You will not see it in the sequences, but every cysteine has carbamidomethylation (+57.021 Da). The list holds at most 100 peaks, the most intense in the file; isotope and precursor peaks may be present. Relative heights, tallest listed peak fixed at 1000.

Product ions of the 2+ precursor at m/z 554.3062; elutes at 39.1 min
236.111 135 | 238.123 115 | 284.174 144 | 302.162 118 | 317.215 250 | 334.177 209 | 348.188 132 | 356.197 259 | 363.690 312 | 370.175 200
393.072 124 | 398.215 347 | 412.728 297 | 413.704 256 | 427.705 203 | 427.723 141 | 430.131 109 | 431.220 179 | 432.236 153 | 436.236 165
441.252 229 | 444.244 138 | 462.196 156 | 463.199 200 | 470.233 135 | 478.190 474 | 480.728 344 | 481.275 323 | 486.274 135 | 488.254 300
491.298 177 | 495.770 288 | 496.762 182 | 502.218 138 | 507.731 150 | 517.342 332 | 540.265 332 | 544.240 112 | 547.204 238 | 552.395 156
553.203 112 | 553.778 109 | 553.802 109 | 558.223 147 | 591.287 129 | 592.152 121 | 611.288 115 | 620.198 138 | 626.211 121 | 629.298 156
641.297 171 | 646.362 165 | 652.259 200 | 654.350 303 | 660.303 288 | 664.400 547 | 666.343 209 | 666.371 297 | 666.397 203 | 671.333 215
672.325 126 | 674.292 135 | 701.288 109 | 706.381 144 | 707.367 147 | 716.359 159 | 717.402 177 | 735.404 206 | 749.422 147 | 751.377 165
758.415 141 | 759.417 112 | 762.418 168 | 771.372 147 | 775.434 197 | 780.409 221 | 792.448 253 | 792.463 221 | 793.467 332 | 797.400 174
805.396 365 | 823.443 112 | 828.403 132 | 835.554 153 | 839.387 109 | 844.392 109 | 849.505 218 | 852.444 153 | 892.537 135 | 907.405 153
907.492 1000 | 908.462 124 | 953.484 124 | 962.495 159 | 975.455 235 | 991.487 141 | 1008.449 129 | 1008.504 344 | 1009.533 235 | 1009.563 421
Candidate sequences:
1) VTDQFSLGLK (near certain)
Chemical formula: C50H82N12O16
Precursor mass error: +0.6 ppm
Bonds covered: 5 of 9
Order taken from the database: V1-T2, S6-L7, G8-K10
Peak annotations: y3+ = 317.215, y5+ = 517.342, y6+ = 664.400, y7+ = 792.463, y8+ = 907.492, b5+ = 591.287, y7-NH3+ = 775.434, y9-H2O++ = 495.770, b6-H2O+ = 660.303

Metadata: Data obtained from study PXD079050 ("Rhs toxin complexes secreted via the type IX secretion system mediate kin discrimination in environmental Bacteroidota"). Sampled organism(s): Chryseobacterium nematophagum. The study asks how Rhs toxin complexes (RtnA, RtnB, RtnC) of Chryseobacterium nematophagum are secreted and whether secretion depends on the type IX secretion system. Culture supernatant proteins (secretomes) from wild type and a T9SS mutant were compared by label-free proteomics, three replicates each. Sample details: material: culture supernatant (secreted proteins); genotype: wild type; time: overnight culture; extract: TCA precipitation. Digestion enzyme: trypsin. Measured on timsTOF HT.